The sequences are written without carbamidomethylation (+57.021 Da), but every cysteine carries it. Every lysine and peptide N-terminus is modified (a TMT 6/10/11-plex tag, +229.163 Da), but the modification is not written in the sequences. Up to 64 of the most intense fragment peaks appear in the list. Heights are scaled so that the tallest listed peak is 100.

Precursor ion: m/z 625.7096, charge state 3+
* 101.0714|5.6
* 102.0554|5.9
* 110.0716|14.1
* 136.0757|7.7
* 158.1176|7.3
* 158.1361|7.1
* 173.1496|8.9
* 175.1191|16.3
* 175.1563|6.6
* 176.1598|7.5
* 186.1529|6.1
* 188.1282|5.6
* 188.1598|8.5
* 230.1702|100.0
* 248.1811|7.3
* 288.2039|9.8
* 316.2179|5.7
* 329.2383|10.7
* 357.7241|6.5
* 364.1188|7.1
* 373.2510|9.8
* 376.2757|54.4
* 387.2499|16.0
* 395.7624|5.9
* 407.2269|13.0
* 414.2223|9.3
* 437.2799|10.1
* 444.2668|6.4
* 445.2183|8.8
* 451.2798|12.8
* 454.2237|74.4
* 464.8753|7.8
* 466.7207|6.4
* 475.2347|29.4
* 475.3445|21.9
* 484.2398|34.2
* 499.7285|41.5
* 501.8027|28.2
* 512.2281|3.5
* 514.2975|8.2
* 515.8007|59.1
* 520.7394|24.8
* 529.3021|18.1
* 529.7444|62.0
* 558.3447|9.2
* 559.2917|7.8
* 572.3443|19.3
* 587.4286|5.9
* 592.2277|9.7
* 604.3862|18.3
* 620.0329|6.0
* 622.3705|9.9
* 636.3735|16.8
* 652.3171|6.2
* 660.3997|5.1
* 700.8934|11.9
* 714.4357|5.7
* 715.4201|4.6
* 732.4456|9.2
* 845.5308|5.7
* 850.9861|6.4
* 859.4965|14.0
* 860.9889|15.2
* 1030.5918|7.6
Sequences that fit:
1. KGEQELQEVK: 99%
Modified residues: only the fixed ones
Chemical formula: C74[13C]12H146N17[15N]3O25
Theoretical neutral mass: 1874.1082 Da
Bonds covered: 8 of 9
Protein: Neutral amino acid transporter A (Slc1a4, O35874)
Protein positions: 484-493
Species: Mus musculus
Observed mass: 1874.107 Da
Stretches of unproven order: G2-E3
Assignments:
* 101.0714|5.6 [immonium Q]
* 102.0554|5.9 [immonium E]
* 110.0716|14.1 [none]
* 136.0757|7.7 [none]
* 158.1176|7.3 [none]
* 158.1361|7.1 [none]
* 173.1496|8.9 [none]
* 175.1191|16.3 [none]
* 175.1563|6.6 [none]
* 176.1598|7.5 [none]
* 186.1529|6.1 [none]
* 188.1282|5.6 [none]
* 188.1598|8.5 [none]
* 230.1702|100.0 [tag ion]
* 248.1811|7.3 [none]
* 288.2039|9.8 [none]
* 316.2179|5.7 [none]
* 329.2383|10.7 [none]
* 357.7241|6.5 [y4-H2O++]
* 364.1188|7.1 [none]
* 373.2510|9.8 [none]
* 376.2757|54.4 [y1]
* 387.2499|16.0 [b3++]
* 395.7624|5.9 [none]
* 407.2269|13.0 [none]
* 414.2223|9.3 [none]
* 437.2799|10.1 [none]
* 444.2668|6.4 [none]
* 445.2183|8.8 [none]
* 451.2798|12.8 [b4++]
* 454.2237|74.4 [none]
* 464.8753|7.8 [none]
* 466.7207|6.4 [none]
* 475.2347|29.4 [none]
* 475.3445|21.9 [y2]
* 484.2398|34.2 [none]
* 499.7285|41.5 [none]
* 501.8027|28.2 [none]
* 512.2281|3.5 [none]
* 514.2975|8.2 [none]
* 515.8007|59.1 [b5++]
* 520.7394|24.8 [none]
* 529.3021|18.1 [none]
* 529.7444|62.0 [none]
* 558.3447|9.2 [none]
* 559.2917|7.8 [none]
* 572.3443|19.3 [b6++]
* 587.4286|5.9 [b1]
* 592.2277|9.7 [none]
* 604.3862|18.3 [y3]
* 620.0329|6.0 [p-NH3+++]
* 622.3705|9.9 [none]
* 636.3735|16.8 [b7++]
* 652.3171|6.2 [none]
* 660.3997|5.1 [none]
* 700.8934|11.9 [b8++]
* 714.4357|5.7 [y4-H2O]
* 715.4201|4.6 [y4-NH3]
* 732.4456|9.2 [y4]
* 845.5308|5.7 [y5]
* 850.9861|6.4 [none]
* 859.4965|14.0 [none]
* 860.9889|15.2 [none]
* 1030.5918|7.6 [b5]

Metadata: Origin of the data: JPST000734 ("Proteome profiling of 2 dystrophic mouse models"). Material from Mus musculus was analysed. Recorded for this sample: strain: C57BL/6 background; material: tibialis anterior muscle; health: mixed: healthy and Duchenne muscular dystrophy models; multiplexed genotypes: wild type, mdx, mdx52 (3 mice each); fraction: IEF fraction 72. Cleavage enzyme: trypsin. Instrument: Q Exactive; fragmentation: HCD.